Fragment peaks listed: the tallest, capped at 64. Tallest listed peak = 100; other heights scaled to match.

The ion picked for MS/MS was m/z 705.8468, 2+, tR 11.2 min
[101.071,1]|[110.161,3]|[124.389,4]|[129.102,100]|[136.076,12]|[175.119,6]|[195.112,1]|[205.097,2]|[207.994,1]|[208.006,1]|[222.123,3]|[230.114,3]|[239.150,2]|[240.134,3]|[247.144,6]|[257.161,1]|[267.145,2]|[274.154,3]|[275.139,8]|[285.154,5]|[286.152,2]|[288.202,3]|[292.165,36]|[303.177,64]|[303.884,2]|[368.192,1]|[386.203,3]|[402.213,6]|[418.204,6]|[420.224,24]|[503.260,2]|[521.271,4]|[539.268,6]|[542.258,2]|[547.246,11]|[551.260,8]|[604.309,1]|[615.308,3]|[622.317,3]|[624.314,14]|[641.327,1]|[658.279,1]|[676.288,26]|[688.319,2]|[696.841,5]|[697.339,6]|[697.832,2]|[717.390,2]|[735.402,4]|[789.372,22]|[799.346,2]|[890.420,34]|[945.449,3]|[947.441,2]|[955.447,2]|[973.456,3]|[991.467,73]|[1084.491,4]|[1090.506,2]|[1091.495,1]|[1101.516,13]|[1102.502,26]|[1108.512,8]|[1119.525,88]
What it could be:
1) YKQTTIEEDQR	confident, 99%
Mods: none
Formula: C59H95N17O23
Monoisotopic mass: 1409.6787 Da
Precursor error: +0.3 ppm
Explained intensity: 76%
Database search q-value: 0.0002
Protein's organism: Homo sapiens
Residues whose order the peaks leave open: none
Interpreted peaks: 101.07 Imm-Q, 136.08 Imm-Y, 175.12 y1, 230.11 internal-QT, 257.16 internal-KQ, 274.15 b2-H2O, 275.14 b2-NH3, 286.15 y2-NH3, 292.17 b2, 303.18 y2, 402.21 b3-H2O, 418.20 y3, 420.22 b3, 503.26 b4-H2O, 521.27 b4, 547.25 y4, 551.26 y9-H2O 2+, 604.31 b5-H2O, 615.31 y10-H2O 2+, 622.32 b5, 624.31 y10 2+, 658.28 y5-H2O, 676.29 y5, 696.84 prec-H2O 2+, 697.34 prec-NH3 2+, 717.39 b6-H2O, 735.40 b6, 789.37 y6, 890.42 y7, 973.46 y8-H2O, 991.47 y8, 1090.51 b9-H2O, 1091.50 b9-NH3, 1101.52 y9-H2O, 1102.50 y9-NH3, 1108.51 b9, 1119.53 y9

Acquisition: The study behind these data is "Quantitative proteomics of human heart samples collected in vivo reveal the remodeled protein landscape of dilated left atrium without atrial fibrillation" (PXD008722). Species: Homo sapiens. Conditions of this sample: material: right atrium biopsy; clinical group: mitral valve regurgitation; fraction: 6. The protease used was trypsin. Instrument and fragmentation method: Q Exactive, HCD.